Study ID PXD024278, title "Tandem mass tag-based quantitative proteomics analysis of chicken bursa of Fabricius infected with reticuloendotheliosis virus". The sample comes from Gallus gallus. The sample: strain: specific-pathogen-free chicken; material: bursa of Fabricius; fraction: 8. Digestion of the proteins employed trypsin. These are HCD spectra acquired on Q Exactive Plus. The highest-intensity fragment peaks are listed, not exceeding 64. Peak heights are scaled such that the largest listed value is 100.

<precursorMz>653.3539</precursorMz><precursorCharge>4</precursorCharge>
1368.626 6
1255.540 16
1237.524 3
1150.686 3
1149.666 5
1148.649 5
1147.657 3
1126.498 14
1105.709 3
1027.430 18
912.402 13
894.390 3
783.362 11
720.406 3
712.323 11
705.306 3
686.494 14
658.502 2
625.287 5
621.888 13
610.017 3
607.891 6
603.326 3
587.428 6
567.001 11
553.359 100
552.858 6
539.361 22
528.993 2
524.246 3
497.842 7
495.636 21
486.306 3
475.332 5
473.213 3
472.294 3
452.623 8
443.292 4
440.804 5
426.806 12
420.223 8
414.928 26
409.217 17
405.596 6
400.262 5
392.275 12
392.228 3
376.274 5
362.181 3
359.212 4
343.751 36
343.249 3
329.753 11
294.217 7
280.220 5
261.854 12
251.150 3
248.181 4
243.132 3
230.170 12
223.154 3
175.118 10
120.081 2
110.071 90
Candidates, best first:
* [TMT6plex]-K[TMT6plex]VPPPQHLEVDEASTDSFR, probability 0.99
Mods: a TMT 6/10/11-plex tag on the N-terminus and a TMT 6/10/11-plex tag on K1; Molecular formula: C110[13C]8H186N28[15N]2O36; Mass error: +0.4 ppm; Cleavages seen: 16 of 18; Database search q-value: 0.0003; From protein: Collagen alpha-1(XIV) chain (COL14A1, P32018); Residues: 623-641; Taxon: Gallus gallus; Residues the ladder does not order: P5-Q6, S17-F18
Peaks accounted for:
ion	m/z
imm H	110.071
imm F	120.081
y1+	175.118
internal-HL-CO	223.154
tag ion	230.170
internal-LE	243.132
internal-HL	251.150
b1++	294.217
b2++	343.751
b3++	392.275
y3+	409.217
b7+++	414.928
internal-PPPQ	420.223
b4++	440.804
b8+++	452.623
b9+++	495.636
y4+	524.246
b6++	553.359
b11+++	567.001
b1+	587.428
b12+++	610.017
b7++	621.888
y5+	625.287
a2+	658.502
b2+	686.494
y6+	712.323
y7+	783.362
y8-H2O+	894.390
y8+	912.402
y9+	1027.430
b6+	1105.709
y10+	1126.498
y11-H2O+	1237.524
y11+	1255.540
y12+	1368.626